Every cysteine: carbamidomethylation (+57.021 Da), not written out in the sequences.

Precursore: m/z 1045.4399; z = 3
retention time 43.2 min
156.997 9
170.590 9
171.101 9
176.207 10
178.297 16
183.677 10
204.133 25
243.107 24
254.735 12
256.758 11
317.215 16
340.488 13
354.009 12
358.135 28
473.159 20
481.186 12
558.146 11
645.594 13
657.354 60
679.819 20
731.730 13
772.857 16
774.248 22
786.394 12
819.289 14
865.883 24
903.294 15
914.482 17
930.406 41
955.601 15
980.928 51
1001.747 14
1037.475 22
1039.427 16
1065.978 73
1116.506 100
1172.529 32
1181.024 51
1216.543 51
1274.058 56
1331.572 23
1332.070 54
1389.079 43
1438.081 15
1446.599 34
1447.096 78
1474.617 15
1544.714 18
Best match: GGQDDDDAETGLTEGEGEGEEEKEPENLGK (99%)
Mods: none
Error: +0.4 ppm
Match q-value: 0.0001
Source protein: Synaptotagmin-2 (SYT2, Q8N9I0)
Residues: 113-142
Protein's organism: Homo sapiens
Precursor neutral mass: 3133.298 Da
Annotation: 1116.506 is y21++; 1447.096 is y27++ 13C; 1065.978 is y20++; 657.354 is y6+; 1274.058 is y24++; 1332.070 is y25++ 13C; 980.928 is y18++; 1181.024 is y22++; 1216.543 is y23++; 1389.079 is y26++; 930.406 is y17++; 1446.599 is y27++; 358.135 is b4+; 204.133 is y2+; 243.107 is b3+; 865.883 is y16++; 1331.572 is y25++; 1037.475 is y19++; 774.248 is b8+; 679.819 is y12++; 473.159 is b5+; 1544.714 is y14+; 914.482 is y8+; 772.857 is y14++; 317.215 is y3+; 1039.427 is precursor-H2O+++; 903.294 is b9+; 1438.081 is y27-NH3++; 786.394 is y7+

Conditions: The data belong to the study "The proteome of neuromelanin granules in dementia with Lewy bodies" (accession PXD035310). Source species: Homo sapiens. Cleaved with trypsin. The measurements used Orbitrap Fusion Lumos as the mass spectrometer and HCD for fragmentation.